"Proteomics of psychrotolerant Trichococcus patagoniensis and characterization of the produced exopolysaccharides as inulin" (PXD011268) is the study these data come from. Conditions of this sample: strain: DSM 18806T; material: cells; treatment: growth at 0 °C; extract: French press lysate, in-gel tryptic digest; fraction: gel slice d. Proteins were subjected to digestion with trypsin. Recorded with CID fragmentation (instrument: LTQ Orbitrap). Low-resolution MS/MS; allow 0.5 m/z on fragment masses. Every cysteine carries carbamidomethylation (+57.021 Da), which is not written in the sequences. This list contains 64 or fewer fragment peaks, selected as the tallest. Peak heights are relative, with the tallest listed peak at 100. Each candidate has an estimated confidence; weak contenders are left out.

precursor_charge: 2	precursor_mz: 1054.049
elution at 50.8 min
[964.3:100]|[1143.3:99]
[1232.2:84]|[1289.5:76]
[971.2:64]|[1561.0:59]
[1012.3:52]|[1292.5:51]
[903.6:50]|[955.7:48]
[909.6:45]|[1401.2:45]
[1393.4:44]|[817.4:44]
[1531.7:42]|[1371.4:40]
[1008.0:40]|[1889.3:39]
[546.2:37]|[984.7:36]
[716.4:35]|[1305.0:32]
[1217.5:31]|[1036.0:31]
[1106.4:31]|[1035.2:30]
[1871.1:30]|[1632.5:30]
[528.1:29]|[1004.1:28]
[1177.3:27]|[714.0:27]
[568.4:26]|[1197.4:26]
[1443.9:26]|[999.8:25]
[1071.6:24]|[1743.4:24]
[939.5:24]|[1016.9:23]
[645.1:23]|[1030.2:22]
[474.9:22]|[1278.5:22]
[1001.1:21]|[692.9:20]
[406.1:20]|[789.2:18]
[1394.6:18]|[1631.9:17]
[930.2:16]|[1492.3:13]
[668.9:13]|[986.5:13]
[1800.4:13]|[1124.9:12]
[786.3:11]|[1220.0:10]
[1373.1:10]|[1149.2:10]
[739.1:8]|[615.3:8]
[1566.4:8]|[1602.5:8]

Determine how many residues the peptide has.
Length: 21 residues.

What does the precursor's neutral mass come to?
2106.083 Da, calculated as (m/z − 1.00728) × 2.

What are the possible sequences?
MLADLAVTDAAAFTAVAEQAK
Match probability: 99%

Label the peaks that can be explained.
474.9 is y4+; 546.2 is y5+; 645.1 is y6+; 716.4 is y7+; 817.4 is y8+; 964.3 is y9+; 1035.2 is y10+; 1106.4 is y11+; 1177.3 is y12+; 1292.5 is y13+; 1393.4 is y14+; 615.3 is b6+; 714.0 is b7+; 930.2 is b9+; 1143.3 is b12+; 1632.5 is b17+; 528.1 is y5-H2O+

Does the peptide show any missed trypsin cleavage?
Zero.

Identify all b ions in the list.
b6, b7, b9, b12 and b17.

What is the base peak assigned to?
The ion at m/z 964.3 is y9+, corresponding to the last 9 residues (FTAVAEQAK), charge 1+.

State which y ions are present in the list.
y4, y5, y6, y7, y8, y9, y10, y11, y12, y13 and y14.